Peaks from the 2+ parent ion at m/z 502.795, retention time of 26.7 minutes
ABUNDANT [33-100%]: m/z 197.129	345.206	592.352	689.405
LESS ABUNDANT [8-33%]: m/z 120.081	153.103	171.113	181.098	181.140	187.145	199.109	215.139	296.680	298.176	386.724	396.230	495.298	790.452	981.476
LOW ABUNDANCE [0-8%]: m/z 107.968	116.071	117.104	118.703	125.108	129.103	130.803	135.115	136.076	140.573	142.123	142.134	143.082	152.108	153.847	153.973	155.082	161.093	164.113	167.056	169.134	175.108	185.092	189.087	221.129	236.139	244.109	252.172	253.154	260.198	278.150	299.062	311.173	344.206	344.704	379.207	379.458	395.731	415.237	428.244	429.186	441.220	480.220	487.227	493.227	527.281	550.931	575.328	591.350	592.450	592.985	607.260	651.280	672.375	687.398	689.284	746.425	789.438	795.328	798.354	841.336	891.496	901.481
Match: LTTPPVNTR[+6.0201], 99%
Modifications: a heavy SILAC label on R9; Matched intensity: 69%; Bonds covered: 7 of 8; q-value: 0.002; From protein: Stalled ribosome sensor GCN1 (GCN1, Q92616); Taxon: Homo sapiens; Precursor neutral mass: 1003.575 Da
What each peak is:
164.113  y1-NH3
171.113  TP-CO internal
181.098  TP-H2O internal
181.140  y1
187.145  a2
197.129  b2-H2O
199.109  TP internal
215.139  b2
296.680  y5++
298.176  b3-H2O
311.173  PVN internal
345.206  y6++
379.207  y3-NH3
386.724  y7-H2O++
395.731  y7++
396.230  y3
495.298  y4
575.328  y5-NH3
591.350  b6-H2O
592.352  y5
672.375  y6-NH3
689.405  y6
790.452  y7
891.496  y8

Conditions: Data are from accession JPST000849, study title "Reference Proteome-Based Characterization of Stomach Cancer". The biological material was derived from Homo sapiens. Quantitative proteomic characterization of stomach (gastric) cancer cell lines using a SILAC-labelled reference proteome as an internal standard. Several gastric cancer cell lines (SNU-1, SNU-5, SNU-16, MKN-45, MKN-74) were analysed with replicates and peptide fractionation. Sample details: strain: MKN-74; material: cells; health: stomach cancer; fraction: fraction 7. enzyme=trypsin. Precursors were fragmented using HCD; instrument: Q Exactive.